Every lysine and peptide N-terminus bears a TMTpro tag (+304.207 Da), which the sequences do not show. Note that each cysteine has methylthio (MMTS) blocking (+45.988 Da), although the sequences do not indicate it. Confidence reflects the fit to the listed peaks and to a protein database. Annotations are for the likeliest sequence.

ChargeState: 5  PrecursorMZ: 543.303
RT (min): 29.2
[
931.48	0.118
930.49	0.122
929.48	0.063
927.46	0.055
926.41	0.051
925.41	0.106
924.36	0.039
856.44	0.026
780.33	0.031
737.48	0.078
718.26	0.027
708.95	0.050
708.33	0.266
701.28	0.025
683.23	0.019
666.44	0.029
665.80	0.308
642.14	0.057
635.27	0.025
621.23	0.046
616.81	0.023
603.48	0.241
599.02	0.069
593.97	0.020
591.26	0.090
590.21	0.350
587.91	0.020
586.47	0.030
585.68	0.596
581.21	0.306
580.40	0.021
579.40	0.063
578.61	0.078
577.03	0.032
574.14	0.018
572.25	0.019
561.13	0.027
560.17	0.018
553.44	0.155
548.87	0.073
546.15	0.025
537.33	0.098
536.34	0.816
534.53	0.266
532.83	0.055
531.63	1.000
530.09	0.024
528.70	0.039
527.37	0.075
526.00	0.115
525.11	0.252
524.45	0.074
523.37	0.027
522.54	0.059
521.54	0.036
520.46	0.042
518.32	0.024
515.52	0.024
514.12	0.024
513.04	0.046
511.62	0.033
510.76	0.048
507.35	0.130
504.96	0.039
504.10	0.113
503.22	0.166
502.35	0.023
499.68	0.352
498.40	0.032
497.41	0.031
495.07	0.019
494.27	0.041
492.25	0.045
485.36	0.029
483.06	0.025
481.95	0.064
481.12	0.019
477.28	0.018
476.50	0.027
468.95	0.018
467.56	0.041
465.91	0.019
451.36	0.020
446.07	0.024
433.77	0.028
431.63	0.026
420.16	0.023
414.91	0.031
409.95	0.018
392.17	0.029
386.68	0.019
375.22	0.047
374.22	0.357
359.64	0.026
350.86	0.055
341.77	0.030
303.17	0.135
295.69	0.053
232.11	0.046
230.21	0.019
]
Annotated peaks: 232.11 y(2); 303.17 y(3); 374.22 y(4); 503.22 y(5); 590.21 y(6); 718.26 y(7); 737.48 b(1); 665.80 b(11)^3+; 925.41 b(9)-18^2+ or b(9)-17^2+; 375.22 y(4) iso1; 591.26 y(6) iso1
First choice: KEKEHASGSGAQSEAAGR
Confidence: 0.99
PTMs: only the fixed ones
Elemental formula: C95[13C]21H193N29[15N]6O38
Monoisotopic mass: 2711.4772 Da
Cleavages seen: 7 of 17
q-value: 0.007
Species: Homo sapiens
Precursor neutral mass: 2711.479 Da

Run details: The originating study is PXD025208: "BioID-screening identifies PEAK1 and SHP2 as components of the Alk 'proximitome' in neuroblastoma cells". Sample source (organism): Homo sapiens. Sample details: strain: neuroblastoma cell line expressing inducible ALK-BirA*; material: cells; extract: streptavidin pull-down of biotinylated proteins. The protease here was trypsin. The instrument was Orbitrap Fusion Lumos, and the fragmentation method was CID. Fragment tolerance: 0.5 m/z.